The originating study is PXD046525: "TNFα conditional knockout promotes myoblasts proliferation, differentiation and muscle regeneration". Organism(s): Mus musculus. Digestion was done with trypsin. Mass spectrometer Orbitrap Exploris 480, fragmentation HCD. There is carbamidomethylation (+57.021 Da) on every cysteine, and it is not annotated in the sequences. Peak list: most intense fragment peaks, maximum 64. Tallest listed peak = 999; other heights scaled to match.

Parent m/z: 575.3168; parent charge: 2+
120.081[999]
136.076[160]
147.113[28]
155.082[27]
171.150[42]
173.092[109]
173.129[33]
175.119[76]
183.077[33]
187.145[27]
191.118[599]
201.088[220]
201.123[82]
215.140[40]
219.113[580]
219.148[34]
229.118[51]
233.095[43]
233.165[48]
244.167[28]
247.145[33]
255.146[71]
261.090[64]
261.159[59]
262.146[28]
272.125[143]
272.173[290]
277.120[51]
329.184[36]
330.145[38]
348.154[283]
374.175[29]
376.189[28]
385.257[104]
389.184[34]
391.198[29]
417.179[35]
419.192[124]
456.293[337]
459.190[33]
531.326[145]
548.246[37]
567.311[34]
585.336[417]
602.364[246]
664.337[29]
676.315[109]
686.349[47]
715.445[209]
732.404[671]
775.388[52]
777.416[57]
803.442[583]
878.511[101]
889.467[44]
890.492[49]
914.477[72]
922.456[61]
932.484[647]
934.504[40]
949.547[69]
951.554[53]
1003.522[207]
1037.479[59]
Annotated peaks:
136.08,immonium Y
173.09,a2
175.12,y1
183.08,b2-H2O
201.09,b2
272.13,b3
417.18,b4-H2O
456.29,y4-H2O
531.33,y5
585.34,y6-NH3
602.36,y6
715.45,y7
878.51,y8
949.55,y9
Top hit: EAAYLAGLVSR
How sure: near certain
Mods: none; Elemental formula: C51H84N14O16; Precursor error: +0.1 ppm; Intensity explained: 25%; Cleavages seen: 6 of 10; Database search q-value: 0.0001; Measured neutral mass: 1148.619 Da; Stretches of unproven order: E1-A2, G7-S10